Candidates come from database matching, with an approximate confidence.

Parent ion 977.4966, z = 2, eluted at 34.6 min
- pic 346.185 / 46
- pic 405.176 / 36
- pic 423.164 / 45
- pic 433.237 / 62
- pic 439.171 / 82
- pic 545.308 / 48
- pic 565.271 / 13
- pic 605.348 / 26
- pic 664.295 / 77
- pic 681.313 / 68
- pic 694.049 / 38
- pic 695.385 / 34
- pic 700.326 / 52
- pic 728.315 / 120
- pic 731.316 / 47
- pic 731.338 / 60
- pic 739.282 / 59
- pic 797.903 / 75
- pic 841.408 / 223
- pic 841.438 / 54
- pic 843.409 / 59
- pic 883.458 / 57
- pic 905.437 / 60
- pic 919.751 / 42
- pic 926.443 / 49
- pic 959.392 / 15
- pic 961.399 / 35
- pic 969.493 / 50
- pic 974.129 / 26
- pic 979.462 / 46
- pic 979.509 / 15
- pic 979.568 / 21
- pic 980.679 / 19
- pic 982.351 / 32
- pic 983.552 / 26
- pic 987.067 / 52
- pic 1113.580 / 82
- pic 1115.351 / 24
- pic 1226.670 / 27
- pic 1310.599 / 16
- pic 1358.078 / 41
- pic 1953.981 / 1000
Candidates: {"LMTMNHIPGGQELVQASK": "30%", "LMTMNHLPGGQELVQASK": "30%"}
These differ only by I and L, which have the same mass.
Precursor neutral mass: 1952.979 Da
Fragment assignments under the best match:
ion	m/z
y4	433.24
y11	1113.58
y12 +I	1226.67
b3 +LMT	346.19
b6 +MNH	728.32
b7 +I	841.41
a6	700.33
precursor	1953.98

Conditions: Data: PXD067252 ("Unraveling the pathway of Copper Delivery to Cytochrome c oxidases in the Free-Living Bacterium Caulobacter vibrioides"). The sample was obtained from Caulobacter vibrioides NA1000. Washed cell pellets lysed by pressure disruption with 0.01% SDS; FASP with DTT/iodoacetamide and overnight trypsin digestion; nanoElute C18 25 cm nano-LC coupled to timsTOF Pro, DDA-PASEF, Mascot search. The sample: strain: NA1000; material: whole cells. The digestion used trypsin. Instrument = timsTOF Pro.